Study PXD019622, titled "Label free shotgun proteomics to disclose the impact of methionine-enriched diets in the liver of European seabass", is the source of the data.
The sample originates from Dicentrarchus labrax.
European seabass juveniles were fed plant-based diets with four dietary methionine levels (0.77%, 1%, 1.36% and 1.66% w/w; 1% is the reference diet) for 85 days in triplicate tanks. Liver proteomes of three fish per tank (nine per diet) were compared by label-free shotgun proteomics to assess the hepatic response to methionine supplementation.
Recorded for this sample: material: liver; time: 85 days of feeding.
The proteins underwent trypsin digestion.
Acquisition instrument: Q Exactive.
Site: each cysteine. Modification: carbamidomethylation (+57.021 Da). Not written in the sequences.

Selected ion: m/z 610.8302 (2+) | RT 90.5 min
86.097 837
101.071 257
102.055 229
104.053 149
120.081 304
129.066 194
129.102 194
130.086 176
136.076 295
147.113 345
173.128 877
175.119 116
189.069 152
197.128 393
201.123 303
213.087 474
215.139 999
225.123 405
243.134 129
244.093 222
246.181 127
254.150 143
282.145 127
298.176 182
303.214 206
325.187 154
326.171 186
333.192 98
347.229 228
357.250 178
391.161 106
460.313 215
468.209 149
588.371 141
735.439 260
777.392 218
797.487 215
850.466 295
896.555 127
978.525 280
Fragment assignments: 147.113: y1 +K, 246.181: y2 +V, 347.229: y3 +T, 460.313: y4 +L, 588.371: y5 +Q, 735.439: y6 +F, 850.466: y7 +D, 978.525: y9 +GA, 243.134: b2 +EL, 129.102: y1-H2O, 130.086: y1-NH3, 225.123: b2-H2O, 282.145: b3-H2O, 468.209: b5-H2O, 102.055: a1, 215.139: a2, 129.066: int GA, 173.128: int TV-CO, 201.123: int TV, 244.093: int GAD, 391.161: int DFQ, 86.097: imm L/I, 101.071: imm Q, 120.081: imm F
Top hit: ELGADFQLTVK
Confidence: 99%
PTMs: none | Monoisotopic mass: 1219.6449 Da | Error: +0.8 ppm | Backbone bonds with an ion: 8 of 10 | Source protein: Sorbitol dehydrogenase (sord, A0A8P4KBR3) | Location: 215-225 | Stretches of unproven order: E1-L2, G3-A4